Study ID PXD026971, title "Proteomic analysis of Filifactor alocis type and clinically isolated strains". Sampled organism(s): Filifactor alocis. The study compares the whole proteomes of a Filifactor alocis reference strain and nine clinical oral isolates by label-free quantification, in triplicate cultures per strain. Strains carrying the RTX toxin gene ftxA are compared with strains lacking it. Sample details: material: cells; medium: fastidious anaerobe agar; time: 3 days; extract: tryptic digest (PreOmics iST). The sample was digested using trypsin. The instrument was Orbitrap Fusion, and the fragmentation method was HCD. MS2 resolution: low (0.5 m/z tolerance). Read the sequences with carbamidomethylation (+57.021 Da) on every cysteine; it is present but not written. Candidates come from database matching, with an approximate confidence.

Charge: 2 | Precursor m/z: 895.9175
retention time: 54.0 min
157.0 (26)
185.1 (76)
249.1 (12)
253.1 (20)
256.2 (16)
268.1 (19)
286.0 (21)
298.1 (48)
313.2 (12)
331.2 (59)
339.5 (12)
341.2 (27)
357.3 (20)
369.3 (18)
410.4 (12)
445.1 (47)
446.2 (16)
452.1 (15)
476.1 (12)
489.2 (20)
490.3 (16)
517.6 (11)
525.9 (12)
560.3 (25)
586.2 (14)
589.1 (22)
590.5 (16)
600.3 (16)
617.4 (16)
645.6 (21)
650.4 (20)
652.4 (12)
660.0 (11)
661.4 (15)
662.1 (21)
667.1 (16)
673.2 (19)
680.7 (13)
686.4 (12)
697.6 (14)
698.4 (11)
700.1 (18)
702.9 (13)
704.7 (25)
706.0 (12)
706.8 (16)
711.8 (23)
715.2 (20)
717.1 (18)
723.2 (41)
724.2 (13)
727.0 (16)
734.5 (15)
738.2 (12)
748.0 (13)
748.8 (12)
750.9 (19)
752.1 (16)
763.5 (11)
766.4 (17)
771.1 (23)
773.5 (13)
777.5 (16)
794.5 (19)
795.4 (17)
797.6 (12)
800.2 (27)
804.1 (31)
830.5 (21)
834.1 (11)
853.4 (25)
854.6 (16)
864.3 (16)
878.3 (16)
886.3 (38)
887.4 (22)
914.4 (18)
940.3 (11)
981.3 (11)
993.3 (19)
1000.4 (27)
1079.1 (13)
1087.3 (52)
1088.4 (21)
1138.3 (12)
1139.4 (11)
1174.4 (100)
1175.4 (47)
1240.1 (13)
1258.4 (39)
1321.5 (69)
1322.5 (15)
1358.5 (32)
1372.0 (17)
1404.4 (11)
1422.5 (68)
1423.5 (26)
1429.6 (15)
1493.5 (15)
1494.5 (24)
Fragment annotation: 331.2: y3 +PSK, 445.1: y4 +N, 560.3: y5 +D, 723.2: y6 +Y, 886.3: y7 +Y, 1000.4: y8 +N, 1087.3: y9 +S, 1174.4: y10 +S, 1321.5: y11 +M(+15.99), 661.4: y11^2+, 1422.5: y12 +T, 711.8: y12^2+, 1493.5: y13 +A, 804.1: y14^2+ +L, 185.1: b2 +IA, 298.1: b3 +L, 369.3: b4 +A, 617.4: b6 +TM(+15.99), 157.0: a2, 341.2: a4, 446.2: y4 13C, 724.2: y6 13C, 887.4: y7 13C, 1088.4: y9 13C, 1175.4: y10 13C, 1322.5: y11 13C, 1423.5: y12 13C
Best candidate: IALATM(+15.99)SSNYYDNPSK (prob. 99%)
Calculated mass: 1789.8193 Da | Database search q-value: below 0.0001 | Protein: UDP-N-acetylmuramoyl-L-alanyl-D-glutamate--2, 6-diaminopimelate ligase (murE, D6GSN8) | Protein's organism: Filifactor alocis